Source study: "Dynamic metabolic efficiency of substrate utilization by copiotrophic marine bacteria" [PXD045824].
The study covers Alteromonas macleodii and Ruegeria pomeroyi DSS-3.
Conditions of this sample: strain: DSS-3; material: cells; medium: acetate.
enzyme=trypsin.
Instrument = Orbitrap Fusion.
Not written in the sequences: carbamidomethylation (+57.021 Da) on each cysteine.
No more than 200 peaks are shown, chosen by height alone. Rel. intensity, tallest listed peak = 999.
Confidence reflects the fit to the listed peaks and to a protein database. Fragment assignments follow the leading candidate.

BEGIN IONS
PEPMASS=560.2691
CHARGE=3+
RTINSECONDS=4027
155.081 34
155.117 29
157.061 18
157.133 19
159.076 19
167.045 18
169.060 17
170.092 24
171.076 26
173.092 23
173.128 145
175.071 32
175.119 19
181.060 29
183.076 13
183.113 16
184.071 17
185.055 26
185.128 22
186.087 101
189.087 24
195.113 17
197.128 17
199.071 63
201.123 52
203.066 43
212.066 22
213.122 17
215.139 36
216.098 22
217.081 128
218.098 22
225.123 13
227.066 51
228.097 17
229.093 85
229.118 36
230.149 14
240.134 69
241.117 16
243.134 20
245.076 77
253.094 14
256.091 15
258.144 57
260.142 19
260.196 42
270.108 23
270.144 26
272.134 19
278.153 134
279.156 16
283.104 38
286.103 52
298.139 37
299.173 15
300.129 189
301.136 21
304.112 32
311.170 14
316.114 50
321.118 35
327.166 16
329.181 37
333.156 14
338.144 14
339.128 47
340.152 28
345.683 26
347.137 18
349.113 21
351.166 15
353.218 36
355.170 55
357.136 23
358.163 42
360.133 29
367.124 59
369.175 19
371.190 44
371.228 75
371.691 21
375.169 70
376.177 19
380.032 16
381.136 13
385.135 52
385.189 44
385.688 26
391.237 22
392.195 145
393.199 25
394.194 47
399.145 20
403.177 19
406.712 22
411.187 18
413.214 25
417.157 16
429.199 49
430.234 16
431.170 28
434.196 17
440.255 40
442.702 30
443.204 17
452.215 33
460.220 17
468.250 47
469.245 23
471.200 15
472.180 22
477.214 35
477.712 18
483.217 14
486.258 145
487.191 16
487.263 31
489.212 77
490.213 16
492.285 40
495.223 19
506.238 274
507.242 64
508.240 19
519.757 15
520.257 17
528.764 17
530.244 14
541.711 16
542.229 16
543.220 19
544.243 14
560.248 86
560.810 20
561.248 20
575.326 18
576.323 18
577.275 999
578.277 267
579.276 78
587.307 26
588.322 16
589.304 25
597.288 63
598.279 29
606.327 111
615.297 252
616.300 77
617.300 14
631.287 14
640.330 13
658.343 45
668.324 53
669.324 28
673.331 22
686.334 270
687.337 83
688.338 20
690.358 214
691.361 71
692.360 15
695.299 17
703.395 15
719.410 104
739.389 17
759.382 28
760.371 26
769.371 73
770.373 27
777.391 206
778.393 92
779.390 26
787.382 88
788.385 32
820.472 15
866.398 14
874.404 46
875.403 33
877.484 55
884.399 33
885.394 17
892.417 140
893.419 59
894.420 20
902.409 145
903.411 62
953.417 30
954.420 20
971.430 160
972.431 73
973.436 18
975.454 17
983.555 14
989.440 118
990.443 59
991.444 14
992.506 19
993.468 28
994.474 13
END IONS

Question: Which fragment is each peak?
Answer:
- 278.153: y2 +MK
- 392.195: y3 +N
- 506.238: y4 +N
- 577.275: y5 +A
- 690.358: y6 +L
- 345.683: y6++
- 777.391: y7 +S
- 892.417: y8 +D
- 993.468: y9 +T
- 258.144: b2 +KE
- 371.228: b3 +L
- 486.258: b4 +D
- 615.297: b5 +E
- 686.334: b6 +A
- 787.382: b7 +T
- 394.194: b7++
- 902.409: b8 +D
- 989.440: b9 +S
- 495.223: b9++
- 260.142: y2-H2O
- 375.169: y3-NH3
- 489.212: y4-NH3
- 673.331: y6-NH3
- 759.382: y7-H2O
- 760.371: y7-NH3
- 874.404: y8-H2O
- 975.454: y9-H2O
- 240.134: b2-H2O
- 241.117: b2-NH3
- 353.218: b3-H2O
- 597.288: b5-H2O
- 668.324: b6-H2O
- 769.371: b7-H2O
- 385.189: b7-H2O++
- 884.399: b8-H2O
- 442.702: b8-H2O++
- 971.430: b9-H2O
- 230.149: a2
- 658.343: a6
- 155.081: int AT-H2O
- 157.133: int LA-CO
- 173.092: int AT
- 173.128: int SL-CO
- 175.071: int DS-CO
- 183.113: int SL-H2O
- 185.055: int DS-H2O
- 185.128: int LA
- 186.087: int AN
- 189.087: int TD-CO
- 199.071: int TD-H2O
- 201.123: int SL
- 203.066: int DS
- 215.139: int EL-CO
- 217.081: int TD
- 225.123: int EL-H2O
- 227.066: int DE-H2O
- 229.093: int NN
- 229.118: int LD
- 243.134: int EL
- 245.076: int DE
- 286.103: int TDS-H2O
- 299.173: int LAN
- 300.129: int ANN
- 304.112: int TDS
- 316.114: int DEA
- 360.133: int NNM
- 413.214: int LANN
- 429.199: int LDEA
- 431.170: int ANNM
- 279.156: y2 isotope
- 385.688: b7-H2O++ isotope
- 393.199: y3 isotope
- 443.204: b8-H2O++ isotope
- 487.263: b4 isotope
- 490.213: y4-NH3 isotope
- 507.242: y4 isotope
- 578.277: y5 isotope
- 579.276: y5 2nd isotope
- 616.300: b5 isotope
- 617.300: b5 2nd isotope
- 669.324: b6-H2O isotope
- 687.337: b6 isotope
- 688.338: b6 2nd isotope
- 691.361: y6 isotope
- 692.360: y6 2nd isotope
- 770.373: b7-H2O isotope
- 778.393: y7 isotope
- 779.390: y7 2nd isotope
- 788.385: b7 isotope
- 875.403: y8-H2O isotope
- 893.419: y8 isotope
- 894.420: y8 2nd isotope
- 903.411: b8 isotope
- 972.431: b9-H2O isotope
- 973.436: b9-H2O 2nd isotope
- 990.443: b9 isotope
- 991.444: b9 2nd isotope
- 994.474: y9 isotope

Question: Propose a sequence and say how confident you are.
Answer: KELDEATDSLANNMK
Confidence: 99%
Could also be: none close

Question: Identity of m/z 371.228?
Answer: The annotation at m/z 371.228 is b3, which stands for the first 3 residues (KEL), charge 1+.

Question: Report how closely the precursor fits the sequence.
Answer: theoretical_mz=560.2699; error=-1.5 ppm.

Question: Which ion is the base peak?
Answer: The identity of the m/z 577.275 peak is y5: the last 5 residues (ANNMK), charge 1+.